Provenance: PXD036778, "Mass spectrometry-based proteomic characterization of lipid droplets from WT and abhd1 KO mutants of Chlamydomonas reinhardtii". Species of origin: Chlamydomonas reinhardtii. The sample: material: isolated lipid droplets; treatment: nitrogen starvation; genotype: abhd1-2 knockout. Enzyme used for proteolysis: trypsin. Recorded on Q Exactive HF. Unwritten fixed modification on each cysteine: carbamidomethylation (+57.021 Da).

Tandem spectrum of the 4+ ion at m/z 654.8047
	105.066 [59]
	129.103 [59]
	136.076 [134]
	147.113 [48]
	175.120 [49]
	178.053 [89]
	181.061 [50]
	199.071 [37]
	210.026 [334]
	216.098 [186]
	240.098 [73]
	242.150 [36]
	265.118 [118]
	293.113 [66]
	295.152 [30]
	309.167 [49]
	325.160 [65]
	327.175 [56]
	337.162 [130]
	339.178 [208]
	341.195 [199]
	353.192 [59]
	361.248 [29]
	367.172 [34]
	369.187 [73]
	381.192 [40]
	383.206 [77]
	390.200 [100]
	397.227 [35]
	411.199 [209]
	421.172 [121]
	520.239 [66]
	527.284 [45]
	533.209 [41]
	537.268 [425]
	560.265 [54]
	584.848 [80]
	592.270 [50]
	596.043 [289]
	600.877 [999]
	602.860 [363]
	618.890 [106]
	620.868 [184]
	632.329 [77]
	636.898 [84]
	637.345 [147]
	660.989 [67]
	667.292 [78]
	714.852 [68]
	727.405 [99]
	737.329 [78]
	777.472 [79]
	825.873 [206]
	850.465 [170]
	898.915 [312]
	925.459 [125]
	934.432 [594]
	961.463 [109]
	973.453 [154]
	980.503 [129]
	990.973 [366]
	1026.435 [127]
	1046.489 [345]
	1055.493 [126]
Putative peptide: SQYEQLAEQNRKDAEAW(+31.99)FNEK
Reliability: less likely, 35%
Also possible: n/a
Peaks accounted for:
147.113  y1
390.200  y3
537.268  y4
898.915  y14(2+)
934.432  y15(2+)
990.973  y16(2+)
660.989  y16(3+)
560.265  y18(4+)
216.098  b2
129.103  y1-H2O
520.239  y4-NH3
737.329  y5-H2O
825.873  y13-NH3(2+)
1046.489  y17-NH3(2+)
199.071  b2-NH3
421.172  internal-QYE
136.076  imm Y